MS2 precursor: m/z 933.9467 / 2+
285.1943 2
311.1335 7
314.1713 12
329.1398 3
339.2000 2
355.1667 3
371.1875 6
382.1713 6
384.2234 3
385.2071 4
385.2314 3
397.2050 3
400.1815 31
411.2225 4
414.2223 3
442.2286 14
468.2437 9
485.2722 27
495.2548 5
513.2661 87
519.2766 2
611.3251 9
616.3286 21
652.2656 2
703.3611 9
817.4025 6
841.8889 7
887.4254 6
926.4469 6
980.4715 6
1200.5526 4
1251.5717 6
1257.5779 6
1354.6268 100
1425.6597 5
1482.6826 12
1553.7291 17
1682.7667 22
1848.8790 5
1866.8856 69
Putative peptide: AIEAGAPGGYYNSPSLDGK
P(correct): 99%
Mods: none
Molecular formula: C82H123N21O29
Monoisotopic mass: 1865.8796 Da
Bond coverage: 12 of 18
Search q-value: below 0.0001
Species: Caulobacter vibrioides
Observed mass: 1865.879 Da
Annotation:
285.1943 2 ?
311.1335 7 ?
314.1713 12 b3+
329.1398 3 ?
339.2000 2 ?
355.1667 3 ?
371.1875 6 ?
382.1713 6 ?
384.2234 3 ?
385.2071 4 b4+
385.2314 3 ?
397.2050 3 ?
400.1815 31 ?
411.2225 4 ?
414.2223 3 ?
442.2286 14 b5+
468.2437 9 ?
485.2722 27 a6+
495.2548 5 b6-H2O+
513.2661 87 b6+
519.2766 2 y5+
611.3251 9 ?
616.3286 21 y6+
652.2656 2 ?
703.3611 9 y7+
817.4025 6 y8+
841.8889 7 y17++
887.4254 6 b10+
926.4469 6 ?
980.4715 6 y9+
1200.5526 4 y11+
1251.5717 6 b13+
1257.5779 6 y12+
1354.6268 100 y13+
1425.6597 5 y14+
1482.6826 12 y15+
1553.7291 17 y16+
1682.7667 22 y17+
1848.8790 5 ?
1866.8856 69 precursor+

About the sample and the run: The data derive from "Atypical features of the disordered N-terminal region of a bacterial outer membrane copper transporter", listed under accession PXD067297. This one is from Caulobacter vibrioides NA1000. Conditions of this sample: strain: NA1000; medium: PYE. enzyme=trypsin. Spectra from timsTOF Pro.